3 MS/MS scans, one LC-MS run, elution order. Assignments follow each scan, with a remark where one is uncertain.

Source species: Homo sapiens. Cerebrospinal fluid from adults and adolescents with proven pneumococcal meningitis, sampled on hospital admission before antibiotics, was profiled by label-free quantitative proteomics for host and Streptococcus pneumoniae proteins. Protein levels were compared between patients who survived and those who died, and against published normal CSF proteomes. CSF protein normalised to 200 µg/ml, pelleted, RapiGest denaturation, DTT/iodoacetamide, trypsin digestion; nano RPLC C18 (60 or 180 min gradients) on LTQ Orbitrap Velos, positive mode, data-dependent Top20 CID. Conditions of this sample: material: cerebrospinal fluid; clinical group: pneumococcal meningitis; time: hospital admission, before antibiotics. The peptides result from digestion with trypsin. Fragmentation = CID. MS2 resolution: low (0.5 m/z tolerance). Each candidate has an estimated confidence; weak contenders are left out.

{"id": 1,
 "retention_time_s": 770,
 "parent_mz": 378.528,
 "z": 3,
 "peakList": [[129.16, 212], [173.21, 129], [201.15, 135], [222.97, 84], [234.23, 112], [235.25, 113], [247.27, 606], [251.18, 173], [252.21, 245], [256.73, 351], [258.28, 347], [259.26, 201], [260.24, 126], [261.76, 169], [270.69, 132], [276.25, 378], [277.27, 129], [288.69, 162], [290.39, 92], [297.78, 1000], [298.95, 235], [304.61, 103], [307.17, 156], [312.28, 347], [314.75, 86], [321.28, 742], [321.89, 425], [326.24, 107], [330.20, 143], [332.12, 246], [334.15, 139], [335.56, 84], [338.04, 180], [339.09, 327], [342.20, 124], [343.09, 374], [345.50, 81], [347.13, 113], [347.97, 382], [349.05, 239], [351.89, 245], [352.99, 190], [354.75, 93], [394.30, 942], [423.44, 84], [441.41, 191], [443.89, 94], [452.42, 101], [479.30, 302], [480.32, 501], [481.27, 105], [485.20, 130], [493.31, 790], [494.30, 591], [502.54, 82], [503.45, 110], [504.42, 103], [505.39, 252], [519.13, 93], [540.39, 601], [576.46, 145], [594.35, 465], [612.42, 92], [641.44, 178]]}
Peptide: (cam)-LHGKTTYEK
Match probability: 25%
Other possibilities: LHGK(cam)TTYEK, 5%
The fragments leave the site open.
Peak assignments (first sequence): 129.16 -> y1-H2O, 247.27 -> b4²⁺, 270.69 -> y4²⁺, 276.25 -> y2, 297.78 -> b5²⁺, 321.28 -> y5²⁺, 493.31 -> b4, 540.39 -> y4, 594.35 -> b5, 641.44 -> y5

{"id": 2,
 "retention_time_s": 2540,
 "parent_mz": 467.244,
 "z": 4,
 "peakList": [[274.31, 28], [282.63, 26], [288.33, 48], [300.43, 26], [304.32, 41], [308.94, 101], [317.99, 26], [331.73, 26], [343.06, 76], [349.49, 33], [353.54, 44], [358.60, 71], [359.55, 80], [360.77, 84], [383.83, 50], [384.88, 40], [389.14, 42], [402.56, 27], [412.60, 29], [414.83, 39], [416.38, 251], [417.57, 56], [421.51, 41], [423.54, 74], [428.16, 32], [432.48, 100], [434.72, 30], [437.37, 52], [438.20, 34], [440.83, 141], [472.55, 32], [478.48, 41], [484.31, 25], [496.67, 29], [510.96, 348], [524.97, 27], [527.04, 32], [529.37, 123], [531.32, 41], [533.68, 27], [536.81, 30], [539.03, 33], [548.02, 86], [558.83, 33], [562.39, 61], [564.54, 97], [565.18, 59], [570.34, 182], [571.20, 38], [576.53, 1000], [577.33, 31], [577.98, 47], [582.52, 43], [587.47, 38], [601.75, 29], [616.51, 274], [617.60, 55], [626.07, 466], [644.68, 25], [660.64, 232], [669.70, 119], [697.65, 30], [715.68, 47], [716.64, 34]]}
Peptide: (cam)-ARPHAWPFMVSLQLR
Match probability: 40%
Other possibilities: ARPH(cam)AWPFMVSLQLR, 20%
The fragments leave the site open.
Peak assignments (first sequence): 288.33 -> y2, 308.94 -> y5²⁺, 416.38 -> y3, 417.57 -> y3 13C, 510.96 -> b8²⁺, 529.37 -> y4, 576.53 -> b9²⁺, 616.51 -> y5, 617.60 -> y5 13C, 626.07 -> b10²⁺, 660.64 -> b11-H2O²⁺, 669.70 -> b11²⁺

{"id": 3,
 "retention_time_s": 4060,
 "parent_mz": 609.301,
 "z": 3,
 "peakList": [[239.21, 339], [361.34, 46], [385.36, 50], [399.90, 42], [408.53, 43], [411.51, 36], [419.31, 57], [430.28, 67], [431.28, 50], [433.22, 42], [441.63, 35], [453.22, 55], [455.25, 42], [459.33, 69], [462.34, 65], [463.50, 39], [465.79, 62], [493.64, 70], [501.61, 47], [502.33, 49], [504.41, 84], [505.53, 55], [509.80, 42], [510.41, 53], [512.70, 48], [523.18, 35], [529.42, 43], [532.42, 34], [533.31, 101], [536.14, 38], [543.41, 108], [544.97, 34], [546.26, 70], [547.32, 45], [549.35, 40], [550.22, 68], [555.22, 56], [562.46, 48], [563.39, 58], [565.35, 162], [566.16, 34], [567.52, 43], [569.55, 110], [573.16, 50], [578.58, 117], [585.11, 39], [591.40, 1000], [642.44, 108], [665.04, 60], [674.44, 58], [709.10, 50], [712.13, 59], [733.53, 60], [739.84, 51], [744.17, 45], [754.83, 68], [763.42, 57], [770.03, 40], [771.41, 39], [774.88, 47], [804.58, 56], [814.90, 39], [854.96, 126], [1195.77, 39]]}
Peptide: (cam)-HSFLKALYYQAYHK
Match probability: 30%
Other possibilities: H(cam)SFLKALYYQAYHK, 5%
The fragments leave the site open.
Peak assignments (first sequence): 543.41 -> y8²⁺, 578.58 -> y9²⁺, 642.44 -> a5